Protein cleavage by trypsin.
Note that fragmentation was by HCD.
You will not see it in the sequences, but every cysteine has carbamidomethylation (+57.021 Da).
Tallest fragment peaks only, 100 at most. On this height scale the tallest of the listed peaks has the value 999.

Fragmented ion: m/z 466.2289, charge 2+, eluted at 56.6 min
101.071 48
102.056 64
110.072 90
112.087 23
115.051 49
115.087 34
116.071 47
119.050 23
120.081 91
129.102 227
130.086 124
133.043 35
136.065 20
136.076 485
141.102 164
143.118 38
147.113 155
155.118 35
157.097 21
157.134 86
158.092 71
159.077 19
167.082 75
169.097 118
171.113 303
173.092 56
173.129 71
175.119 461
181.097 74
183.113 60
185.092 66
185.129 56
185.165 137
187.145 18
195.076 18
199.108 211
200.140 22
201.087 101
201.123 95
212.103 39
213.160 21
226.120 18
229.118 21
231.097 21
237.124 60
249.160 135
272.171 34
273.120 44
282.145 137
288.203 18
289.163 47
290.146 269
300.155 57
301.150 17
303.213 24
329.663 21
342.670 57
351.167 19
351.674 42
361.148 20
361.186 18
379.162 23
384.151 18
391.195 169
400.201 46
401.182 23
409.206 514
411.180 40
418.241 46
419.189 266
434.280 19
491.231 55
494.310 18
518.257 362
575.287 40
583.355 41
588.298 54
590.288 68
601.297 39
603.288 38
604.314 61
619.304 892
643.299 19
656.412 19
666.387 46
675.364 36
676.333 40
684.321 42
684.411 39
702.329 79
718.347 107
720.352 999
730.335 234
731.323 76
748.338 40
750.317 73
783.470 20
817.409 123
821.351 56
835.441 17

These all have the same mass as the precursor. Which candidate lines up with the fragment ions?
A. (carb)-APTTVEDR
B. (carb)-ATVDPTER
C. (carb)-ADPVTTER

Option A, (carb)-APTTVEDR.

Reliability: high, 99%
Fragment ions: 102.056 is immonium E | 112.087 is immonium R-NH3 | 115.051 is b1 | 158.092 is y1-NH3 | 171.113 is int(PT-CO) | 173.129 is int(TV-CO) | 175.119 is y1 | 181.097 is int(PT-H2O) | 183.113 is int(TV-H2O) | 199.108 is int(PT) | 201.123 is int(TV) | 212.103 is b2 | 229.118 is int(VE) | 273.120 is y2-NH3 | 282.145 is int(PTT-H2O) | 290.146 is y2 | 300.155 is int(PTT) | 301.150 is y5-H2O++ | 351.674 is y6-H2O++ | 400.201 is y7-H2O++ | 401.182 is y3-H2O | 409.206 is y7++ | 419.189 is y3 | 518.257 is y4 | 601.297 is y5-H2O | 619.304 is y5 | 643.299 is int(PTTVED) | 720.352 is y6 | 817.409 is y7